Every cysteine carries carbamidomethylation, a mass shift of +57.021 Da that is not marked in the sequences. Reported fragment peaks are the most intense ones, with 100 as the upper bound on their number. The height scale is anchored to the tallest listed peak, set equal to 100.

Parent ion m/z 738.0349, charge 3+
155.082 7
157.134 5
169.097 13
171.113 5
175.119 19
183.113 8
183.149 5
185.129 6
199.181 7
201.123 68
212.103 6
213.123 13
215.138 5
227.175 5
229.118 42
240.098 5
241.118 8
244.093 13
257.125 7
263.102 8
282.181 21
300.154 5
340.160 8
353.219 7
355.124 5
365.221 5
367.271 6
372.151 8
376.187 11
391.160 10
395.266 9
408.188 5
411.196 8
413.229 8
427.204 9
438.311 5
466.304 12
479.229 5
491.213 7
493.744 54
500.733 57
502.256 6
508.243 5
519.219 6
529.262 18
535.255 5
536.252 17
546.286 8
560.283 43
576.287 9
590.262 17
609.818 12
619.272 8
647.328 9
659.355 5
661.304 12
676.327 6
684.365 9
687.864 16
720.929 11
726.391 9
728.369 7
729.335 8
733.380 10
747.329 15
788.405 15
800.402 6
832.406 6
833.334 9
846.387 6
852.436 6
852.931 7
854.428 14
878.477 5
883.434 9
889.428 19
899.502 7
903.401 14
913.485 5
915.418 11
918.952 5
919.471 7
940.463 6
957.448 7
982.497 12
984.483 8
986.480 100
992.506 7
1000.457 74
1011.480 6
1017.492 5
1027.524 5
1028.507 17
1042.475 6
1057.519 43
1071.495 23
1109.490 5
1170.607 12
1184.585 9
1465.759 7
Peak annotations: -
Plausible peptides: no peptide assigned

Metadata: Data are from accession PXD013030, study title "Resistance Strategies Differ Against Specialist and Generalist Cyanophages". Digest: trypsin. For these measurements the instrument was Q Exactive and fragmentation was done by HCD.